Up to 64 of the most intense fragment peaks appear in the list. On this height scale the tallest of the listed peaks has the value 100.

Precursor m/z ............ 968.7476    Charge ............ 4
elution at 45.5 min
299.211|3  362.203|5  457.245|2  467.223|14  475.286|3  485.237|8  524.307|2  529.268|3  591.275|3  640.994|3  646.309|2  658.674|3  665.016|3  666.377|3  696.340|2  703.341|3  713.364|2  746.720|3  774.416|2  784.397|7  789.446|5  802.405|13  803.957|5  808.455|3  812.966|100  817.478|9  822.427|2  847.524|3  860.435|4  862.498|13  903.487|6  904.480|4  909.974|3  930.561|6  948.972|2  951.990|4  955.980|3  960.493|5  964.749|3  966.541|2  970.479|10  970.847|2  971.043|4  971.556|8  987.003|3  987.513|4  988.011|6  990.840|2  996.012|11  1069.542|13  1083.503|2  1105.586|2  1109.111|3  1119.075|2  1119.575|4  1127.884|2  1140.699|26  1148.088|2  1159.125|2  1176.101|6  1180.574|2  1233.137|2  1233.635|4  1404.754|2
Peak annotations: {"1069.542": "b(21)++", "996.012": "b(20)++", "784.397": "b(24)+++", "988.011": "b(20)-H2O++ 2nd isotope", "1176.101": "b(24)++", "903.487": "y(9)", "960.493": "b(19)++", "362.203": "y(4)", "789.446": "y(8)", "987.513": "b(20)-H2O++ isotope", "951.990": "b(19)-NH3++", "860.435": "b(17)++", "1119.575": "b(22)++ isotope", "475.286": "y(5)", "909.974": "b(18)++", "987.003": "b(20)-H2O++", "1119.075": "b(22)++", "646.309": "y(12)-H2O++", "713.364": "b(21)+++", "696.340": "y(13)-NH3++"}
Rank 1: TTTSSILGHILHQSGADVTAFVGGIVENYNSNLIGTGK
Probability correct: 90%
Lower-ranked matches: -
Modified residues: none; Elemental formula: C169H271N47O57; Theoretical neutral mass: 3870.9752 Da; Explained intensity: 24%; Residues the ladder does not order: T1-D17, I25-Y29, S31-L33, G35-K38

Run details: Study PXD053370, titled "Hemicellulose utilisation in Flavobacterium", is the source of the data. Species sampled: Flavobacterium sp. F52. The sample: strain: DSM2064 (UW101); material: whole cells; medium: minimal A medium with xyloglucan. The proteins underwent trypsin digestion. Spectra were acquired on Orbitrap Fusion.